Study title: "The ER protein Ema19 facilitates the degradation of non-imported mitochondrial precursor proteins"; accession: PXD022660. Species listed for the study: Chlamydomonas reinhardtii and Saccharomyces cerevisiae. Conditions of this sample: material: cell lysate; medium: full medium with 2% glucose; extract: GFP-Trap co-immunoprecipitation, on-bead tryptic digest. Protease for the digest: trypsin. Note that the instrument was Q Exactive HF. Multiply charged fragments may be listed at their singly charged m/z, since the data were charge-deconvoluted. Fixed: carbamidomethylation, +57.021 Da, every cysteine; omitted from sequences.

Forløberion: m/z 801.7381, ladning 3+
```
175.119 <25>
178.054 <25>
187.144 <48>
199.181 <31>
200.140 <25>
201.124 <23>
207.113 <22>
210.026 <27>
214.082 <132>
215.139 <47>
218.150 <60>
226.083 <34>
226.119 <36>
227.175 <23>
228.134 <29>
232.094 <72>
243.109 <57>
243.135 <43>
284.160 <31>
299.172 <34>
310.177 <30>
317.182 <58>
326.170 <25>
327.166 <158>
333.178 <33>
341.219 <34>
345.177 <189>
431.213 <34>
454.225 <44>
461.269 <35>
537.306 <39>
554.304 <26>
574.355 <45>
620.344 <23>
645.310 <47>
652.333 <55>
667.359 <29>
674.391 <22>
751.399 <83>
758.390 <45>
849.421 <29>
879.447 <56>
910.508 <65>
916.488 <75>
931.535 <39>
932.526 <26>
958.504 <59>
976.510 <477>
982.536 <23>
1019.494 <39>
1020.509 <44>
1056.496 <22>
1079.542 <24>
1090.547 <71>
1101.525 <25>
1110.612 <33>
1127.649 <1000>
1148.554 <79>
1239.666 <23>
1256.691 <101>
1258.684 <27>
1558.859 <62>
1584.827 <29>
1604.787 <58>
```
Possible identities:
1. NQFGKDLIYSFNPQVDNLYK	50%
2. NQFGKDLIYSFNPQVDNIYK	50%
I/L variants: identical fragment masses.
Peak annotations (best match):
226.083  b2-NH3
243.109  b2
310.177  y2
537.306  y4
652.333  y5
751.399  y6
879.447  y7
916.488  b8
958.504  y8-H2O
976.510  y8
1079.542  b9
1090.547  y9
1148.554  b10-H2O